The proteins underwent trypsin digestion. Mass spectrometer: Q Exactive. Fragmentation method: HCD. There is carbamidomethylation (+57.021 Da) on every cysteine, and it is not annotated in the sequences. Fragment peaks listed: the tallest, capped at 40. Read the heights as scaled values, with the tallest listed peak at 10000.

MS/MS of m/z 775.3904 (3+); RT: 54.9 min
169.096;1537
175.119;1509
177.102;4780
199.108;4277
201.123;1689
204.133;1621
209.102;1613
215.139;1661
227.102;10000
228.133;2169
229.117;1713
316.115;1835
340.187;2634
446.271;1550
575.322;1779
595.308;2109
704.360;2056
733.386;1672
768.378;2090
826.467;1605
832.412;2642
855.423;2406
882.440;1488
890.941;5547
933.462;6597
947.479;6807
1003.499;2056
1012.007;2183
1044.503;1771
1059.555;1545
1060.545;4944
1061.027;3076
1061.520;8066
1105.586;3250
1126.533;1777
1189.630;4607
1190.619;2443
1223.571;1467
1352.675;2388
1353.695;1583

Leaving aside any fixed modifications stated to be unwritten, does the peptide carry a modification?
No modifications to list.

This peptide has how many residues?
Residue count: 20.

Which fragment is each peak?
175.119,y1
177.102,a2
199.108,internal-PE-CO
201.123,internal-IS
227.102,internal-PE
229.117,internal-DL
316.115,internal-AED
340.187,internal-PEI
446.271,y4
575.322,y5
595.308,y10++
704.360,y6
733.386,y12++
832.412,y7
855.423,y14++
882.440,y15-NH3++
890.941,y15++
933.462,y8
947.479,y16++
1003.499,y17-NH3++
1012.007,y17++
1044.503,y9-NH3
1060.545,y18++
1061.520,y9
1189.630,y10
1352.675,y11

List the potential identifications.
#1 GFPEIAEDLYKQTQEEAISR (fairly high)

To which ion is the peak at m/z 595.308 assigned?
The peak at m/z 595.308 is the ion y10++, which here means the last 10 residues (KQTQEEAISR), charge 2+.

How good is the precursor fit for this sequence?
theoretical_mz=775.3850; error=+6.9 ppm.

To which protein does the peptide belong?
Pyruvate:ferredoxin oxidoreductase (nifJ, E6MEU9, Pseudoramibacter alactolyticus), residues 1147 to 1166.

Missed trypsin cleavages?
1; cleavage was missed after K11.